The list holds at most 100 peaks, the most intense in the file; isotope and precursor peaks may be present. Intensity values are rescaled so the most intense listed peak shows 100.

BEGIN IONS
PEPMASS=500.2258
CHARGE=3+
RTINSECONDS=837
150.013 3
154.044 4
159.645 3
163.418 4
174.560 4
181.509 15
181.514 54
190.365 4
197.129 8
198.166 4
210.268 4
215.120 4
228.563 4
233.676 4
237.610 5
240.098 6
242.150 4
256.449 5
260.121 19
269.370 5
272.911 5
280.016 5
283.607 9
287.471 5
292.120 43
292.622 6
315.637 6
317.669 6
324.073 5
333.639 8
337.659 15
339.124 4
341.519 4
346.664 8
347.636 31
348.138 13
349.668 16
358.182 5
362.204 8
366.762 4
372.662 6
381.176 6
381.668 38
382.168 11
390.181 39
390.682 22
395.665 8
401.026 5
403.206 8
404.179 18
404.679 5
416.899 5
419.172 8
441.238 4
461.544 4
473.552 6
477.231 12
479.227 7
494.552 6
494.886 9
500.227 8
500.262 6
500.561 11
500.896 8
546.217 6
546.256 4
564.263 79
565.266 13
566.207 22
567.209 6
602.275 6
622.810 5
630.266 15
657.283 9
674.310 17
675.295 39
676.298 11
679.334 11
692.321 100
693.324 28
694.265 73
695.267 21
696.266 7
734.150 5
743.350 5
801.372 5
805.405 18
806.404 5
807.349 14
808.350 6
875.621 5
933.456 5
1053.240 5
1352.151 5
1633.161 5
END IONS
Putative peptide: M[+15.9949]RDM[+15.9949]QIQSDNTK - very high, 99%
Monoisotopic mass: 1497.6552 Da | Precursor error: +0.3 ppm | Explained intensity: 57% | Bond coverage: 7 of 11 | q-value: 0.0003 | Source protein: Uncharacterized protein (CHLRE_12g484900v5, A0A2K3D1R4) | Neutral mass: 1497.656 Da | Residues whose order the peaks leave open: M1-D3, N10-K12
Annotated peaks: 242.150 QI internal, 283.607 b4 2+, 337.659 y6-H2O 2+, 339.124 b5-NH3 2+, 346.664 y6 2+, 347.636 b5 2+, 348.138 b5 2+ 13C, 362.204 y3, 395.665 b6-NH3 2+, 403.206 y7 2+, 404.179 b6 2+, 404.679 b6 2+ 13C, 419.172 b3, 477.231 y4, 494.552 p-NH3 3+, 494.886 p-NH3 3+ 13C, 500.227 p 3+, 500.561 p 3+ 13C, 500.896 p 3+ 13C2, 546.256 y5-H2O, 564.263 y5, 565.266 y5 13C, 566.207 b4, 567.209 b4 13C, 630.266 b5-CH4SO, 674.310 y6-H2O, 675.295 y6-NH3, 676.298 y6-NH3 13C, 692.321 y6, 693.324 y6 13C, 694.265 b5, 695.267 b5 13C, 696.266 b5 13C2, 743.350 b6-CH4SO, 805.405 y7, 806.404 y7 13C, 807.349 b6, 808.350 b6 13C, 933.456 y8

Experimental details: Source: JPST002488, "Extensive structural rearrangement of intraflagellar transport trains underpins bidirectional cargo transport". The analysed material came from Chlamydomonas reinhardtii. Conditions of this sample: strain: CC-4422 (dhc1b-3, mt+); genotype: dhc1b-3 temperature-sensitive dynein-2 heavy chain mutant; material: cilia; treatment: 34 °C for 10 hours, in situ DSSO cross-linking; medium: Tris-acetate-phosphate (TAP); extract: DSSO cross-linked peptides, size exclusion chromatography fraction; fraction: SEC B12. Cleaved with trypsin. Spectrometer: Orbitrap Eclipse.